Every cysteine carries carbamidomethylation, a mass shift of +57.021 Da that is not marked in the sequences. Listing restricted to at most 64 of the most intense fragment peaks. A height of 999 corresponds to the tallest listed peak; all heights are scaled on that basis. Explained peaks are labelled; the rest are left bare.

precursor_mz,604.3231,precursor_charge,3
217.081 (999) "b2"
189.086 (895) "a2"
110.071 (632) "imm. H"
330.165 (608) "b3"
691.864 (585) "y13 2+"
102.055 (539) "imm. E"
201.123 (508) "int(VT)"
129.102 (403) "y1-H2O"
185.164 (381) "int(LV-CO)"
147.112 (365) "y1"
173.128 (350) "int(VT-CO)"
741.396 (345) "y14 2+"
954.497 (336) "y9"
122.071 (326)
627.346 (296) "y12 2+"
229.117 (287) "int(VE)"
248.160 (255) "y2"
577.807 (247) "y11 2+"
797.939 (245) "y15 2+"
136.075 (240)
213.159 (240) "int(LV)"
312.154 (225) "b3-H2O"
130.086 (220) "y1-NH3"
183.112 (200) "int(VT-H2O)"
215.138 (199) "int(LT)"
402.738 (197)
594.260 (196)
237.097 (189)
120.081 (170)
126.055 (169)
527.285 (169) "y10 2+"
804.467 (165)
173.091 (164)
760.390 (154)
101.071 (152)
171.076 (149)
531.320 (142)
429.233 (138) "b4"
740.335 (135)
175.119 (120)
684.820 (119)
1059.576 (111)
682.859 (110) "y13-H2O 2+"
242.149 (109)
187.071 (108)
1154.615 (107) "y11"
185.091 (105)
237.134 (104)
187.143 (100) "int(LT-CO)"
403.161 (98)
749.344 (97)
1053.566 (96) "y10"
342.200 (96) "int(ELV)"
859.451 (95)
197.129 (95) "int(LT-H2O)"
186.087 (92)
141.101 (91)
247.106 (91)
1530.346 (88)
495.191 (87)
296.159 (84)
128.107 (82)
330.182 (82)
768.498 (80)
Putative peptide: SELVEVTVGNDHAVLTK, 99%
Monoisotopic mass: 1809.9472 Da
Mass error: +0.1 ppm
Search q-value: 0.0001
Taxon: Brugia malayi
Order not fixed by the main ion series: S1-E2, G9-L15

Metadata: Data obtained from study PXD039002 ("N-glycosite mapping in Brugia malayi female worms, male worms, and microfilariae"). In terms of species, the sample is from Brugia malayi. Recorded for this sample: material: whole worms; time: adult male; treatment: PNGase F deglycosylation in 18O water; extract: total tryptic peptides (no enrichment). Proteolysis was carried out with trypsin. Instrument used: Q Exactive.